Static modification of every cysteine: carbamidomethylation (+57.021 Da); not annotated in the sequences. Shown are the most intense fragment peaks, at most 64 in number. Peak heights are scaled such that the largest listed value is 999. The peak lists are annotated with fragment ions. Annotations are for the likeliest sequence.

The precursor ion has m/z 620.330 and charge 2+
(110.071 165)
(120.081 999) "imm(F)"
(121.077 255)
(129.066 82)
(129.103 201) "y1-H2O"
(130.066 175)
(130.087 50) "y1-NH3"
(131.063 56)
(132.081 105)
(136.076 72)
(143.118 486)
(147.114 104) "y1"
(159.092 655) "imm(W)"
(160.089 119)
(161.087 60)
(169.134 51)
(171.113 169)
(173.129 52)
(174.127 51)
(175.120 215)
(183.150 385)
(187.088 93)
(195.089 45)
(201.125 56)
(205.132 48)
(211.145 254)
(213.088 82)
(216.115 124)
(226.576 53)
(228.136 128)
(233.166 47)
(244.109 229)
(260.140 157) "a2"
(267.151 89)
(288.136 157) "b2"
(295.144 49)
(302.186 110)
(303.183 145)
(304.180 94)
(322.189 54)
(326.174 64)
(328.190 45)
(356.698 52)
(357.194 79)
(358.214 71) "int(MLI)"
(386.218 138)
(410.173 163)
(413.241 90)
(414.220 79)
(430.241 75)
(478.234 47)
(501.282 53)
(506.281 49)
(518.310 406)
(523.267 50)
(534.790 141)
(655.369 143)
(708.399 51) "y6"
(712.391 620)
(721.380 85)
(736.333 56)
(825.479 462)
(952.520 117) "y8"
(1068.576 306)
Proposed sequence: TWMLIFTAEK (confidence 0.90)
PTMs: none
Molecular formula: C59H90N12O15S
Monoisotopic mass: 1238.6369 Da
Backbone bonds with an ion: 3 of 9

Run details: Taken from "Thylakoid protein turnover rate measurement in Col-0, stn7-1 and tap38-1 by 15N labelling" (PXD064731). Species: Arabidopsis thaliana. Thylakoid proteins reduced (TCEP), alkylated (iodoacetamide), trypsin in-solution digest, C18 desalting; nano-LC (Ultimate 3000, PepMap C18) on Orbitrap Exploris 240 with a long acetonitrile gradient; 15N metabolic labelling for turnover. Experimental condition: strain: Col-0; genotype: wild type; treatment: 15N metabolic labelling. The proteins had been digested by trypsin. For these measurements the instrument was Orbitrap Exploris 240 and fragmentation was done by HCD.